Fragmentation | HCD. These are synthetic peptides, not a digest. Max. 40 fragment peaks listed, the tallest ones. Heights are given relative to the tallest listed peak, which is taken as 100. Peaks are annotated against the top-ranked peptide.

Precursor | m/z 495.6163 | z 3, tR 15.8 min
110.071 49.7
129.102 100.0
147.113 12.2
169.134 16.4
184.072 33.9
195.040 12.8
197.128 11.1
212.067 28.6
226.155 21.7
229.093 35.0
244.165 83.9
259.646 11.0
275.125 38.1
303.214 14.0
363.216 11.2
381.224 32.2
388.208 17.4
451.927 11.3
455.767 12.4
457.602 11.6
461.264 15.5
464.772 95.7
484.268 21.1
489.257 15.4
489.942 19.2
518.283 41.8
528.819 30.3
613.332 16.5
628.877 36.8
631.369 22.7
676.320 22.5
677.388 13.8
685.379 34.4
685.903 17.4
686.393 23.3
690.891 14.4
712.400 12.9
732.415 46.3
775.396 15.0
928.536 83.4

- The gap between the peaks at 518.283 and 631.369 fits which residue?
  gap=113.086; residue=leucine or isoleucine (L/I); residue mass=113.084

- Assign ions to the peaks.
  y1 +K 147.11, y2 +P 244.17, y3 +H 381.22, y4 +H 518.28, y4++ 259.65, y5 +L 631.37, y6 +T 732.42, y8 +PV 928.54, y8++ 464.77, y9++ +K 528.82, y11++ +SL 628.88, y12++ +N 685.90, y12+++ 457.60, b2 +NN 229.09, y1-H2O 129.10, y2-H2O 226.16, y3-H2O 363.22, y8-H2O++ 455.77, y12-NH3++ 677.39, b2-NH3 212.07, precursor-NH3+++ 489.94, int PV-CO 169.13, int PV 197.13, int HH 275.13, int LHH 388.21, int TLHH 489.26, int PVTLHH 685.38, Imm-H 110.07

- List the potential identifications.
  NNSLKPVTLHHPK (prob. 99%)